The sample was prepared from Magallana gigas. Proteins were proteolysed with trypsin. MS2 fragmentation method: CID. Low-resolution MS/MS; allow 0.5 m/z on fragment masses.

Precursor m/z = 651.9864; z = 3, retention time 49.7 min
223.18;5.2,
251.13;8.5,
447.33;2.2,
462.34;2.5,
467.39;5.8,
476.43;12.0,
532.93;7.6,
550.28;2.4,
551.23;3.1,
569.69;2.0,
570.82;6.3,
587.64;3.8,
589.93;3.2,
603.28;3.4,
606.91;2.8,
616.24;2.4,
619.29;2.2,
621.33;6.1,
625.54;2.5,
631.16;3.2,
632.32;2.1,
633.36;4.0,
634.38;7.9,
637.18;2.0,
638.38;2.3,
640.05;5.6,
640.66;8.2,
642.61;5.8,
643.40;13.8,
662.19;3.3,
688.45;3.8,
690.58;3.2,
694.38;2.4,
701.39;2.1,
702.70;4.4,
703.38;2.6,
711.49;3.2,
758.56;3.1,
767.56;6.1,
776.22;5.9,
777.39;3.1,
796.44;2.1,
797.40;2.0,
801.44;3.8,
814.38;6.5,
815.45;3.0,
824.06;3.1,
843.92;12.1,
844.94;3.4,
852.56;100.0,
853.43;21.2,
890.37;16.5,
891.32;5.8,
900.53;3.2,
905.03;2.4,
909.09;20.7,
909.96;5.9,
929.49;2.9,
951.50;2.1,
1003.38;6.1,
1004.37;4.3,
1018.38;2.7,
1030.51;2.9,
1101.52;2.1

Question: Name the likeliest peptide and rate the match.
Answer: HIGIEYTHINNEEQTR - 99%

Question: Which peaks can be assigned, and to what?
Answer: 223.18: a2+ | 251.13: b2+ | 476.43: b8++ | 550.28: b5+ | 570.82: y9++ | 589.93: b10++ | 621.33: y10++ | 662.19: y5+ | 776.22: y6+ | 777.39: y6+ isotope | 814.38: b7+ | 815.45: b7+ isotope | 852.56: y14++ | 890.37: y7+ | 891.32: y7+ isotope | 909.09: y15++ | 951.50: b8+ | 1003.38: y8+ | 1004.37: y8+ isotope

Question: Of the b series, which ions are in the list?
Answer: b2, b5, b7, b8 and b10.

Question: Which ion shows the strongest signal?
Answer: The annotation at m/z 852.56 is y14++, which stands for the last 14 residues (GIEYTHINNEEQTR), charge 2+.

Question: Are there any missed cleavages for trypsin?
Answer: None were missed.

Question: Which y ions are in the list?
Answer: y5, y6, y7, y8, y9, y10, y14 and y15.